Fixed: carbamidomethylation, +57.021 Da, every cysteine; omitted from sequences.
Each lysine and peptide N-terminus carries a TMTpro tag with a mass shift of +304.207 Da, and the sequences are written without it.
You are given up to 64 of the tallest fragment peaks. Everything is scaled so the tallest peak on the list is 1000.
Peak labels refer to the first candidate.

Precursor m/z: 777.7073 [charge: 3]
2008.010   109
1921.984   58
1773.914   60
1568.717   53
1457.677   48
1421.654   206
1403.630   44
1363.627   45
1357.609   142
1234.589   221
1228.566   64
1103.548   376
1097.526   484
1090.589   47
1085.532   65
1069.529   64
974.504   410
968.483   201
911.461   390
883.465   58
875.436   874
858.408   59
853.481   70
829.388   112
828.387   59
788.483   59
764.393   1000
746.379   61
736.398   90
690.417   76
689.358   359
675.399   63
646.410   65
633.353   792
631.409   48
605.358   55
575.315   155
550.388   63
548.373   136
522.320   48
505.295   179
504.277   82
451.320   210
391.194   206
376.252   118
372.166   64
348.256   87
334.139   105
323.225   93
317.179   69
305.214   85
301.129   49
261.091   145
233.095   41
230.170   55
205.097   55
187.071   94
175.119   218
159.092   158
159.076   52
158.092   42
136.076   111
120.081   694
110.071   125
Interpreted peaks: y1 +R 175.12 | y3 +SE 391.19 | y4 +I 504.28 | y5 +A 575.32 | y6 +N 689.36 | y7 +W 875.44 | y8 +V 974.50 | y9 +E 1103.55 | y10 +M 1234.59 | y11 +E 1363.63 | b1 +A 376.25 | b2 +E 505.30 | b3 +Q 633.35 | b4 +M 764.39 | b5 +F 911.46 | b6 +G 968.48 | b7 +E 1097.53 | b8 +M 1228.57 | b9 +E 1357.61 | y1-NH3 158.09 | y7-NH3 858.41 | y9-H2O 1085.53 | y12-NH3 1403.63 | b4-H2O 746.38 | a1 348.26 | a3 605.36 | a4 736.40 | a5 883.47 | a7 1069.53 | int(GE-CO) 159.08 | int(GE) 187.07 | int(FG) 205.10 | int(EM-CO) 233.10 | int(EM) 261.09 | int(WN) 301.13 | int(FGE) 334.14 | int(WNA) 372.17 | imm. F 120.08 | imm. W 159.09 | tag ion 305.21
Peptide: AEQMFGEMEVWNAISER
Posterior probability: 0.99
Modified residues: only the fixed ones
Elemental formula: C95[13C]7H156N24[15N]2O32S2
Theoretical neutral mass: 2330.0996 Da
Precursor mass error: +0.2 ppm
Measured neutral mass: 2330.100 Da

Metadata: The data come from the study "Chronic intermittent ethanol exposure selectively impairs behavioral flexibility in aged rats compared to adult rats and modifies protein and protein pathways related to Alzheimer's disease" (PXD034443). Taxonomy: Rattus norvegicus. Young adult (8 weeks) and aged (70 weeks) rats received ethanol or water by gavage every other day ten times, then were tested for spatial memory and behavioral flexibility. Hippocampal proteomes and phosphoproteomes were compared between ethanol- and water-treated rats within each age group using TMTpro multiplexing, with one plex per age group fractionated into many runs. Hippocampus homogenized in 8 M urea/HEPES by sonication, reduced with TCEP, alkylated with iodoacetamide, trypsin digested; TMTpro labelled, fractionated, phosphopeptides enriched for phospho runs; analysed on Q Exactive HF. Sample conditions: material: hippocampus; time: aged (70 weeks old at start); tmt mix: ethanol gavage and water gavage rats; fraction: 22. The protease here was trypsin. Instrument for these spectra: Q Exactive HF.